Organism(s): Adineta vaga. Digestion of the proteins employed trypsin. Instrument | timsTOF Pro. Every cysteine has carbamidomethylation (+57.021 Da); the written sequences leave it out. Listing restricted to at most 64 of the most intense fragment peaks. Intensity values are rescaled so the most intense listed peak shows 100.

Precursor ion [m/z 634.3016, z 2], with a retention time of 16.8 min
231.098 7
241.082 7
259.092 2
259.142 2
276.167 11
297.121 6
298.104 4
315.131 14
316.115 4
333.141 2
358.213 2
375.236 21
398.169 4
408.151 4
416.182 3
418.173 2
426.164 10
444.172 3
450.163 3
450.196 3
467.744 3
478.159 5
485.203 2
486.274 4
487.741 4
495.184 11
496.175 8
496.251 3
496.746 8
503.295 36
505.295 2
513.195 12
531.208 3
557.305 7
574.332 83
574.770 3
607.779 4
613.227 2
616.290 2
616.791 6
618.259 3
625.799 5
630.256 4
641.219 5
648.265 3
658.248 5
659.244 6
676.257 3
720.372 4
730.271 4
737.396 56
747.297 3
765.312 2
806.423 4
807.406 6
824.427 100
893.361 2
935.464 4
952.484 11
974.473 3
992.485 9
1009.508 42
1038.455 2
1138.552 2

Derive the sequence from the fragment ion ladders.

Neutral precursor mass: 1266.589 Da, from m/z 634.3016 at charge 2+.

The y series is read from the C-terminus and starts from water plus a proton (19.018):
y2 276.167: +257.149 = a gap (could be E + K, or R + T, in either order)
y3 375.236: +99.069 = V
y4 503.295: +128.059 = Q
y5 574.332: +71.037 = A
y6 737.396: +163.064 = Y
y7 824.427: +87.031 = S
y8 952.484: +128.057 = Q
y9 1009.508: +57.024 = G
y10 1138.552: +129.044 = E
Difference between MH+ and the last y ion: 129.04 = E

Series: b; read from: N-terminus; start: a proton (1.007):
b2 259.092: +258.085 = perhaps E + E
b3 316.115: +57.023 = G
b4 444.172: +128.057 = Q
b5 531.208: +87.036 = S
b7 765.312: +234.104 = a gap (could be A + Y, or F + S, or H + P, in either order)
b8 893.361: +128.049 = Q
Delta mass, final b ion to full peptide (MH+ minus water): 356.22 = an unassigned stretch

These singly charged ions give only part of the sequence: EEGQSYAQV(257.149 Da).

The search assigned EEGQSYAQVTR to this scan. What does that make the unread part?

The gap of 257.149 is TR, calculated 257.149.
Whole peptide: calculated 1266.584 Da, measured 1266.589.

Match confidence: 99%
Fragment assignments: y7 824.43, y5 574.33, y6 737.40, y9 1009.51, y4 503.30, y3 375.24, int EGQ 315.13, b5-H2O 513.20, y8 952.48, y2 276.17, b4-H2O 426.16, y9-NH3 992.49, y9-NH3++ 496.75, y5-NH3 557.31, a2 231.10, b2-H2O 241.08, y7-NH3 807.41, int EGQ-H2O 297.12, y8-NH3 935.46, y7-H2O 806.42, y6-NH3 720.37, b3 316.12, b3-H2O 298.10, b5 531.21, b7-H2O 747.30, y8-H2O++ 467.74, int QSYA 450.20, b6-H2O 676.26, b4 444.17, a4 416.18, y9-H2O++ 496.25, b7 765.31, y3-NH3 358.21, b2 259.09, b8 893.36, y10 1138.55, y2-NH3 259.14